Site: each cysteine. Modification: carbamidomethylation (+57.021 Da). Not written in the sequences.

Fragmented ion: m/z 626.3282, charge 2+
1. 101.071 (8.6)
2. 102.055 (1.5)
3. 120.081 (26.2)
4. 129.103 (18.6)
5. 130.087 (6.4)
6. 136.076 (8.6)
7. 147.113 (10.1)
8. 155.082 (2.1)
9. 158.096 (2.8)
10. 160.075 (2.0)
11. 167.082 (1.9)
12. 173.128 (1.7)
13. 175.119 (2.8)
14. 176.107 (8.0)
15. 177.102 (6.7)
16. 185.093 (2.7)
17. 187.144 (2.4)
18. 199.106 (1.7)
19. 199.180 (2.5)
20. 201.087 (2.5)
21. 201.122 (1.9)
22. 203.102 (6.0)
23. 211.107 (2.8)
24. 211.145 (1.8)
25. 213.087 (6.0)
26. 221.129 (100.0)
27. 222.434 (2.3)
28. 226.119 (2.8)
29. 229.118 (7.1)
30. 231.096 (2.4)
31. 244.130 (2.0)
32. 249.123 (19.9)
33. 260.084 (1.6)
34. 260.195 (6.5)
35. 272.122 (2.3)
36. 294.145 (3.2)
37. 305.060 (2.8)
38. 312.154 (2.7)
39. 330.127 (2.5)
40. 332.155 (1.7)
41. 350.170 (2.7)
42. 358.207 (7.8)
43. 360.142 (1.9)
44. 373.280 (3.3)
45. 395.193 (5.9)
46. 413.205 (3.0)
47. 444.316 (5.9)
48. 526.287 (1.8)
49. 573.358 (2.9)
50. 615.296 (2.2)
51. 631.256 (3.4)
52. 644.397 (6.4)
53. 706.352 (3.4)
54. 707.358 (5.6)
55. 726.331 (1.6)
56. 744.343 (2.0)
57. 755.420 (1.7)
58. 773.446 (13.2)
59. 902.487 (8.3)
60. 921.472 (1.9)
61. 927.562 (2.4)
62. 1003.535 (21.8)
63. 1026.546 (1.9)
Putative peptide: TFTEEAEAILK
Conf.: 0.50
Lower-ranked matches: TFTEEAEALLK - 0.50
The I/L forms fit the peaks equally well.
Neutral mass: 1250.642 Da
Fragment annotation, taking the likeliest candidate: 147.113 y1 +K, 260.195 y2 +L, 373.280 y3 +I, 444.316 y4 +A, 573.358 y5 +E, 644.397 y6 +A, 773.446 y7 +E, 902.487 y8 +E, 1003.535 y9 +T, 249.123 b2 +TF, 350.170 b3 +T, 129.103 y1-H2O, 130.087 y1-NH3, 755.420 y7-H2O, 332.155 b3-H2O, 221.129 a2, 201.087 int. EA, 203.102 int. TE-CO, 213.087 int. TE-H2O, 231.096 int. TE, 272.122 int. AEA, 330.127 int. EEA, 360.142 int. TEE, 102.055 Imm-E, 120.081 Imm-F

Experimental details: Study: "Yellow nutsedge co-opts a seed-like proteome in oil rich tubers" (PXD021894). Sample details: organism: Cyperus esculentus var. sativus. Digest: trypsin. Setup: Q Exactive HF, HCD.